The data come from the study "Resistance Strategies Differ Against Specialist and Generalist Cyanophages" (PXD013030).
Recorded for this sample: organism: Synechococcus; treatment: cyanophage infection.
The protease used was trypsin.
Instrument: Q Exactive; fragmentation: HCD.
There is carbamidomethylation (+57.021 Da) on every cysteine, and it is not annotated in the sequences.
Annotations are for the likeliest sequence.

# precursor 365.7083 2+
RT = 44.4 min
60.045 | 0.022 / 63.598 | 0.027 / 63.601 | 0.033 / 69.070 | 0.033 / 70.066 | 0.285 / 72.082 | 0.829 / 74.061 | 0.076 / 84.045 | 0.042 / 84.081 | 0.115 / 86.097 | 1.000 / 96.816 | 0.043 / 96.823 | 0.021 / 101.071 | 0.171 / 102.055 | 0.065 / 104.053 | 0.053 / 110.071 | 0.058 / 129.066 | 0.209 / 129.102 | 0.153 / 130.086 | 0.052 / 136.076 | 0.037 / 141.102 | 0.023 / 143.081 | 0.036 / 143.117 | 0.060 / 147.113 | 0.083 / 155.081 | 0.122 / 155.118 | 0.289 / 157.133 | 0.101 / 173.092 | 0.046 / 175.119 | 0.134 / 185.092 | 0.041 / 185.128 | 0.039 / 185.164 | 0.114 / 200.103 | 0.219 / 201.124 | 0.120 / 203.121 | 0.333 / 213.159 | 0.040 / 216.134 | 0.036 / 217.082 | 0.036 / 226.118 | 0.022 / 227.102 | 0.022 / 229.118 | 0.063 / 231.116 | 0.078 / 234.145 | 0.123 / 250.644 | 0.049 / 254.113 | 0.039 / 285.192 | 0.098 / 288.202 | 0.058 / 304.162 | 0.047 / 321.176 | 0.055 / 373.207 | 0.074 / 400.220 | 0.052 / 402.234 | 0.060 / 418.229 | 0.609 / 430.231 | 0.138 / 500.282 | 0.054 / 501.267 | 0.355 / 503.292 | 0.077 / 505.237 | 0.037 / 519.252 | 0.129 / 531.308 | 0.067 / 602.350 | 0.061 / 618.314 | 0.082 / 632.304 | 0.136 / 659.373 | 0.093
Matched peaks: 60.045 = Imm-S, 70.066 = Imm-P, 84.081 = Imm-K-17, 86.097 = Imm-L/I, 101.071 = a2, 129.066 = b2, 129.102 = y1-18, 130.086 = y1-17, 147.113 = y1, 200.103 = b3, 216.134 = y2-18, 234.145 = y2, 321.176 = y3, 400.220 = y4-18, 418.229 = y4, 531.308 = y5, 602.350 = y6, 659.373 = y7
Candidate: AGAIPSSK
P(correct): 0.99
Other contenders: none found
Modifications: none
Molecular formula: C31H55N9O11
Calculated mass: 729.4021 Da
Error: -0.1 ppm
Share of listed intensity explained: 43%
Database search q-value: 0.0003
Observed mass: 729.402 Da